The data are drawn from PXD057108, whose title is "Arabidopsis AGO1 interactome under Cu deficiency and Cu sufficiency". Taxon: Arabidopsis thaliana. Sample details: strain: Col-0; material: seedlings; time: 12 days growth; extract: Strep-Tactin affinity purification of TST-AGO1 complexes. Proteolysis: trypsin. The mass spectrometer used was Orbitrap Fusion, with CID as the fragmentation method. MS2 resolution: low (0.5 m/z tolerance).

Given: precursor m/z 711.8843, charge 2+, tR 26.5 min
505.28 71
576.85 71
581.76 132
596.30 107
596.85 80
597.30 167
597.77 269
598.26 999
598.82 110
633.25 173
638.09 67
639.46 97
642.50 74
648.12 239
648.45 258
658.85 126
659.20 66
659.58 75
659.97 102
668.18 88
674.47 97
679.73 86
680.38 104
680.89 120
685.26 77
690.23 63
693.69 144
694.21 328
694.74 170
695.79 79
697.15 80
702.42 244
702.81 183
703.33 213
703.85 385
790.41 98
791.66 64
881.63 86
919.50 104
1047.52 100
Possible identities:
* LFDKNGDGSITKK [good]
PTMs: none
Theoretical neutral mass: 1421.7514 Da
Mass error: +1.8 ppm
Explained intensity: 14%
Bond coverage: 2 of 12
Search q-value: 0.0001
Precursor neutral mass: 1421.754 Da
Order not fixed by the main ion series: L1-K4, N5-D7, G8-K13
Assignments: 919.50 (y9), 790.41 (b7), 1047.52 (b10 or y10), 702.81 (precursor-18^2), 703.85 (precursor-17^2)